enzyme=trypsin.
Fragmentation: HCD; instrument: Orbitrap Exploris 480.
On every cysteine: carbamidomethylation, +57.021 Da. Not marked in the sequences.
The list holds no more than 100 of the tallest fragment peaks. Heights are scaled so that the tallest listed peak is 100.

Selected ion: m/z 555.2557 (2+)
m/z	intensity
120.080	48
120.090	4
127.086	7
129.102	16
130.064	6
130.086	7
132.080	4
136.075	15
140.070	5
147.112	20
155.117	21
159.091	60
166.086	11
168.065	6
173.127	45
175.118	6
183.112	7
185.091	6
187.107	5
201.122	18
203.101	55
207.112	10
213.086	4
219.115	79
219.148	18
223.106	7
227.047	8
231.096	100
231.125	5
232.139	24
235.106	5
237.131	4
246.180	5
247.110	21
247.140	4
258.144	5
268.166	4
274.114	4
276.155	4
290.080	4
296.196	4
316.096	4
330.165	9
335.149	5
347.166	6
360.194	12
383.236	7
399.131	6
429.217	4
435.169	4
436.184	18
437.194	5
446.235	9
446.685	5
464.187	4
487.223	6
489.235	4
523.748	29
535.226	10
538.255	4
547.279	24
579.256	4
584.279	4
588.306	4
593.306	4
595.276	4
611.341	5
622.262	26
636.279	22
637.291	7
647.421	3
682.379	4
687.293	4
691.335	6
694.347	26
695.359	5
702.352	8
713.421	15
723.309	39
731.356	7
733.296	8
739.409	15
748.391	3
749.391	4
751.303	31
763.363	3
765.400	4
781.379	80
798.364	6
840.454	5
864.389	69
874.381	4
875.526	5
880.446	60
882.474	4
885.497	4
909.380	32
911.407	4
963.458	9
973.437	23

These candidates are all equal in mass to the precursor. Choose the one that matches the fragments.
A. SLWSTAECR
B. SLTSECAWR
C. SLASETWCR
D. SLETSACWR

Answer: A
Ion matches (b and y): 8 for A, 3 for B, 4 for C and 4 for D.

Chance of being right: 99%
Peak assignments: 175.12 (y1 +R), 335.15 (y2 +C), 464.19 (y3 +E), 535.23 (y4 +A), 636.28 (y5 +T), 723.31 (y6 +S), 909.38 (y7 +W), 201.12 (b2 +SL), 446.69 (y7-NH3^2+), 183.11 (b2-H2O), 173.13 (a2), 159.09 (immonium W)